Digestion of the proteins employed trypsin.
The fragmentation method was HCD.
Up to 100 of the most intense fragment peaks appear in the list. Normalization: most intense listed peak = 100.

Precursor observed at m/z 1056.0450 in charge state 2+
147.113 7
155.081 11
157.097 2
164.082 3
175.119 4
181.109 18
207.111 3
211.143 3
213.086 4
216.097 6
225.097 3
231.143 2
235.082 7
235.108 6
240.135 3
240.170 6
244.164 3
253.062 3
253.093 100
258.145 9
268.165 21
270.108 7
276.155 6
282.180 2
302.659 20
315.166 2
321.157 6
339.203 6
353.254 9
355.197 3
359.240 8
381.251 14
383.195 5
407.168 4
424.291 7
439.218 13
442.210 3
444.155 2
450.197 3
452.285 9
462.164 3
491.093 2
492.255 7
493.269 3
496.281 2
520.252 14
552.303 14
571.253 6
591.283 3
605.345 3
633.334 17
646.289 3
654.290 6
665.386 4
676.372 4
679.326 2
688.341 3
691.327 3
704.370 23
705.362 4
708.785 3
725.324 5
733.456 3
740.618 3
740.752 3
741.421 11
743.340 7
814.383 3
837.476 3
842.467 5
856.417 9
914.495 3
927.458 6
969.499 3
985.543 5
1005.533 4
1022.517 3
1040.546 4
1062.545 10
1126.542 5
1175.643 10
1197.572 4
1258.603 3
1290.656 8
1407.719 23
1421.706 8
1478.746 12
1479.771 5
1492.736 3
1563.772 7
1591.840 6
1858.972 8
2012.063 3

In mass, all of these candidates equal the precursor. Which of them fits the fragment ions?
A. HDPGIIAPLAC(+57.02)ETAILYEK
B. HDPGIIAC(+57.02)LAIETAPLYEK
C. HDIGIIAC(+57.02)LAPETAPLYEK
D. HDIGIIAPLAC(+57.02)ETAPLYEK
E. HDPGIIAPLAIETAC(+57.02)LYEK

A - HDPGIIAPLAC(+57.02)ETAILYEK. Looking at matched b and y ions, we get 21 for A, 14 for B, 7 for C, 8 for D and 18 for E.

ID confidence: confident, 99%
Fragment assignments:
147.113  y1
155.081  internal PG
211.143  internal PL
213.086  internal DP
225.097  a2
235.082  b2-H2O
253.093  b2
258.145  y2-H2O
268.165  internal PGI
270.108  internal DPG
276.155  y2
282.180  internal IAP
381.251  internal PGII
407.168  b4
439.218  y3
442.210  internal PLAC(+57.02)
452.285  internal PGIIA
462.164  internal AC(+57.02)ET
492.255  a5
493.269  b10(2+)
520.252  b5
552.303  y4
571.253  internal PLAC(+57.02)E
633.334  b6
665.386  y5
676.372  a7
679.326  b13-H2O(2+)
688.341  b13(2+)
704.370  b7
837.476  y7
914.495  b9
985.543  b10
1126.542  y9
1197.572  y10
1407.719  y12
1478.746  y13
1591.840  y14
1858.972  y17